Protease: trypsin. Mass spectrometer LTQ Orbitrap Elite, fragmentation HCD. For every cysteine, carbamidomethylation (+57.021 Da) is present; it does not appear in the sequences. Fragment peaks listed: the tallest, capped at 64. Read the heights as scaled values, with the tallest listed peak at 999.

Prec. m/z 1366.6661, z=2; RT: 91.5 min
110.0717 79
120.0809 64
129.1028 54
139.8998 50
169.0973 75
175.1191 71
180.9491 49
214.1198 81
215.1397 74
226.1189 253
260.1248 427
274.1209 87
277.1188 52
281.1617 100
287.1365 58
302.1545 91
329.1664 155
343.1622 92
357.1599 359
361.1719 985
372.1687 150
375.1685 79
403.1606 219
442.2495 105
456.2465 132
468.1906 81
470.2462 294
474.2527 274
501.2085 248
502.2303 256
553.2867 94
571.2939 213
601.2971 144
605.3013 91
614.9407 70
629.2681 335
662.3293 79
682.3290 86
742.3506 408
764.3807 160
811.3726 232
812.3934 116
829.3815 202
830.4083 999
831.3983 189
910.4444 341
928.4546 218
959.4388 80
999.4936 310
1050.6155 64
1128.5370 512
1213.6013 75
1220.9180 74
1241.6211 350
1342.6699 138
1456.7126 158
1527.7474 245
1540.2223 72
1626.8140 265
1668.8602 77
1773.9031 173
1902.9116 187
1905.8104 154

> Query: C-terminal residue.
Lysine (K).

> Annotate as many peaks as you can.
372.1687 is b3 +AYH, 501.2085 is b4 +E, 629.2681 is b5 +Q, 742.3506 is b6 +L, 829.3815 is b7 +S, 928.4546 is b8 +V, 999.4936 is b9 +A, 1128.5370 is b10 +E, 1241.6211 is b11 +I, 1342.6699 is b12 +T, 1456.7126 is b13 +N, 1527.7474 is b14 +A, 764.3807 is b14 2+, 129.1028 is y1-H2O, 811.3726 is b7-H2O, 910.4444 is b8-H2O, 287.1365 is internal-TNA, 110.0717 is imm. H, 120.0809 is imm. F

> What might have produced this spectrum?
AYHEQLSVAEITNACFEPANQLVK
Confidence: 0.99

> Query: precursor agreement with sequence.
Theoretical m/z = 1366.6711, thus error = -3.6 ppm.

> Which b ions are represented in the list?
b3, b4, b5, b6, b7, b8, b9, b10, b11, b12, b13 and b14.